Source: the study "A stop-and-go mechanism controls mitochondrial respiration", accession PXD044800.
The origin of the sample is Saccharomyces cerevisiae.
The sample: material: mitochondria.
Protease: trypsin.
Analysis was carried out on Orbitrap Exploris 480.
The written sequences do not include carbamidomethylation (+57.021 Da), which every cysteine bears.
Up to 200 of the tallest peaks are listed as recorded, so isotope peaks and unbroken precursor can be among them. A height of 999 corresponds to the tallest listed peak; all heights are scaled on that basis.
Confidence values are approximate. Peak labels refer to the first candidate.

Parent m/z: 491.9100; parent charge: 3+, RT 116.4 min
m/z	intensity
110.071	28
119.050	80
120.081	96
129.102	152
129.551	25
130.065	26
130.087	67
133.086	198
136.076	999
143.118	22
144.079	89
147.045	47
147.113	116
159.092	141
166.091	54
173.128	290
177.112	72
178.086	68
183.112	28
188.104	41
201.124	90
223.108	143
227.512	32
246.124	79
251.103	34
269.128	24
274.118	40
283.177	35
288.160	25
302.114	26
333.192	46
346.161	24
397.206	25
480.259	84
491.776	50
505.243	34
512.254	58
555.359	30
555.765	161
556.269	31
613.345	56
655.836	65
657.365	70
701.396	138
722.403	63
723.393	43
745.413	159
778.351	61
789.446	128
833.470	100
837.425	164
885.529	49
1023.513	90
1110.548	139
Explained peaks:
120.081: F immonium
129.102: y1-H2O
130.087: y1-NH3
136.076: Y immonium
147.113: y1
159.092: W immonium
173.128: internal SL-CO
183.112: internal SL-H2O
201.124: internal SL
223.108: a2
246.124: internal SW-CO
251.103: b2
274.118: internal SW
302.114: internal WD
333.192: y2
480.259: y3
505.243: internal DNKF
512.254: y7²⁺
555.765: y8²⁺
556.269: y8²⁺ iso1
655.836: y10²⁺
722.403: y5
837.425: y6
1023.513: y7
1110.548: y8
ID: YSLSWDNKFWK
How sure: confident, 99%
Theoretical neutral mass: 1472.7089 Da; Error: -0.5 ppm; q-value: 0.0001; Species: Saccharomyces cerevisiae; Precursor neutral mass: 1472.708 Da; Order not fixed by the main ion series: N7-K8